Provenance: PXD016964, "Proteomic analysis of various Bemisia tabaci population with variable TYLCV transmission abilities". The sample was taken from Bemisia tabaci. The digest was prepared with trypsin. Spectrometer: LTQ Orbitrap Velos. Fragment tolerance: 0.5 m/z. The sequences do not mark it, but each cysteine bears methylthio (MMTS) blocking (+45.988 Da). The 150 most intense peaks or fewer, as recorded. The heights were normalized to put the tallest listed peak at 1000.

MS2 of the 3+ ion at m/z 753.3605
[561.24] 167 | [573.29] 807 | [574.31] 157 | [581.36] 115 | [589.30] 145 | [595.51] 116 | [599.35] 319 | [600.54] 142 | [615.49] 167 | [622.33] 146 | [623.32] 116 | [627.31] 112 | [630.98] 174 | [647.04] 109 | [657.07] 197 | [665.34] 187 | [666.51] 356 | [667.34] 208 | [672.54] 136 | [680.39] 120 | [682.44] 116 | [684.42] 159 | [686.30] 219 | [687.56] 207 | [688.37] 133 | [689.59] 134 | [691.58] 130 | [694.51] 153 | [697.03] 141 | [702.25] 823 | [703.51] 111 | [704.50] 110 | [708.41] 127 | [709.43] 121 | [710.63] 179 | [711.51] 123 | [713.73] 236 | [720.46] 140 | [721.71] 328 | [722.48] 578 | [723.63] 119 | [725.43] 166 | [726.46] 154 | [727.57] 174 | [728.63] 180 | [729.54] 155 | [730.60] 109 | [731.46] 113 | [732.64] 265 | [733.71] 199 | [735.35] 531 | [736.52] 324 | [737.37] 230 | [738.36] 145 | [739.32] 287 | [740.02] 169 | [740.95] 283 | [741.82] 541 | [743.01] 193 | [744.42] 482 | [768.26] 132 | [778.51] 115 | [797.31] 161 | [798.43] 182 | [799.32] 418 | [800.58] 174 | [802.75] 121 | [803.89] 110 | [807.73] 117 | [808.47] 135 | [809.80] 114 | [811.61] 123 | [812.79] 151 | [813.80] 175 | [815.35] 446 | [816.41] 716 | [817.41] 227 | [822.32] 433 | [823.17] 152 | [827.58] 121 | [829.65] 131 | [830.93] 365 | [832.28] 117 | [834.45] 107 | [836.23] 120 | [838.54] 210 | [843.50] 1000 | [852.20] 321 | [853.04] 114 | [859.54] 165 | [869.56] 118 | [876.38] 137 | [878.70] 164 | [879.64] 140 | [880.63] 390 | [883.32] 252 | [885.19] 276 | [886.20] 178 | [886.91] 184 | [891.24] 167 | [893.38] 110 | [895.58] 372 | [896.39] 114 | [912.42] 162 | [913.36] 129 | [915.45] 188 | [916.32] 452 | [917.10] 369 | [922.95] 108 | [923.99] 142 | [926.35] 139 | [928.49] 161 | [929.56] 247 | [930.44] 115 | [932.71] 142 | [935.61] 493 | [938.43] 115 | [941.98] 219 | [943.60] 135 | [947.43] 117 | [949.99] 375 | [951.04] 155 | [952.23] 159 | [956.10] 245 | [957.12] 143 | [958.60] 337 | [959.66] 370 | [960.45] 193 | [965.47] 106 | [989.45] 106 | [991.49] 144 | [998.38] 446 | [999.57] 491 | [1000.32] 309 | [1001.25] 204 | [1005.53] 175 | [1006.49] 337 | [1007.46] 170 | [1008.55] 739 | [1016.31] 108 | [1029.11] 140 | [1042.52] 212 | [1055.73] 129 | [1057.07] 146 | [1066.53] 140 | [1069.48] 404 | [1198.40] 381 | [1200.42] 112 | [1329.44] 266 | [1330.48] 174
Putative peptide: LEPTWEELAEMLNEPVDSR (secure)
PTMs: none | Formula: C98H152N24O35S | Mass error: +1.1 ppm | Matched intensity: 18% | Backbone bonds with an ion: 8 of 18 | From protein: Thioredoxin domain-containing protein (BEMITA_LOCUS11181, A0A9P0AIV2) | Position in protein: 70-88 | Precursor neutral mass: 2257.060 Da | Stretches of unproven order: L1-E2, P3-W5, E6-L8, E10-M11, P15-R19
Peak identities:
m/z 573.29: y5
m/z 702.25: y6
m/z 630.98: y11++
m/z 1008.55: y17++
m/z 627.31: b5
m/z 998.38: b8
m/z 1069.48: b9
m/z 665.34: b11++
m/z 721.71: b12++
m/z 843.50: b14++
m/z 816.41: y7 or y14++
m/z 574.31: y5 isotope